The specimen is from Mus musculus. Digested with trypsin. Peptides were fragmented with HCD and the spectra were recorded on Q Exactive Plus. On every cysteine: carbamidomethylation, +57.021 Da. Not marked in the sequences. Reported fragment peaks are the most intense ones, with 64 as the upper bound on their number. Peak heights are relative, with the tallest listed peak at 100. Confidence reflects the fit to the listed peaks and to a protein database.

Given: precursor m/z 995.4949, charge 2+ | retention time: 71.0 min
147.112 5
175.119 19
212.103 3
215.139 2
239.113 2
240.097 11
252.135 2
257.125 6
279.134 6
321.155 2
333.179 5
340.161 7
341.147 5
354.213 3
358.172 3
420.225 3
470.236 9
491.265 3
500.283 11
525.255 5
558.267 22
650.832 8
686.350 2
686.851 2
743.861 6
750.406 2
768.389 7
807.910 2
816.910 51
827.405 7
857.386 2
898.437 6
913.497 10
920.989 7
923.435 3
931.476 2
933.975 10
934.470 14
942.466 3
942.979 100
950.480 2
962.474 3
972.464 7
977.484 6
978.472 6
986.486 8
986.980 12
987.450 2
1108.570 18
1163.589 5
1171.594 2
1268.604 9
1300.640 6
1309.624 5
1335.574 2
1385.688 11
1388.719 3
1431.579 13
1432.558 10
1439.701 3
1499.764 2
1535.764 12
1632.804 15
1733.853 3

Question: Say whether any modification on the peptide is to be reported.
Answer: No modification to report.

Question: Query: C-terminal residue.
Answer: Residue: lysine (K).

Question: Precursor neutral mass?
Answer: Applying (m/z − 1.00728) × 2 yields 1988.975 Da.

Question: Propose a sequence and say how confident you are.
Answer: QQTPPGLCPLAGNSVHADK
Confidence in the match: very strong

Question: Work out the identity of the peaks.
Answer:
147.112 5 y1
175.119 19 unknown
212.103 3 unknown
215.139 2 unknown
239.113 2 b2-H2O
240.097 11 b2-NH3
252.135 2 int(PPG)
257.125 6 b2
279.134 6 unknown
321.155 2 unknown
333.179 5 y3
340.161 7 b3-H2O
341.147 5 b3-NH3
354.213 3 unknown
358.172 3 b3
420.225 3 unknown
470.236 9 y4
491.265 3 unknown
500.283 11 unknown
525.255 5 unknown
558.267 22 unknown
650.832 8 unknown
686.350 2 unknown
686.851 2 unknown
743.861 6 unknown
750.406 2 unknown
768.389 7 y15++
807.910 2 y16-H2O++
816.910 51 y16++
827.405 7 y8
857.386 2 unknown
898.437 6 y9
913.497 10 unknown
920.989 7 unknown
923.435 3 unknown
931.476 2 y18++
933.975 10 unknown
934.470 14 unknown
942.466 3 unknown
942.979 100 unknown
950.480 2 unknown
962.474 3 unknown
972.464 7 unknown
977.484 6 unknown
978.472 6 unknown
986.486 8 p-H2O++
986.980 12 p-NH3++
987.450 2 unknown
1108.570 18 y11
1163.589 5 b11
1171.594 2 unknown
1268.604 9 y12
1300.640 6 unknown
1309.624 5 unknown
1335.574 2 unknown
1385.688 11 unknown
1388.719 3 unknown
1431.579 13 unknown
1432.558 10 unknown
1439.701 3 unknown
1499.764 2 unknown
1535.764 12 y15
1632.804 15 y16
1733.853 3 y17

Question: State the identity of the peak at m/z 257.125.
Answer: m/z 257.125, ion b2, the first 2 residues (QQ), charge 1+.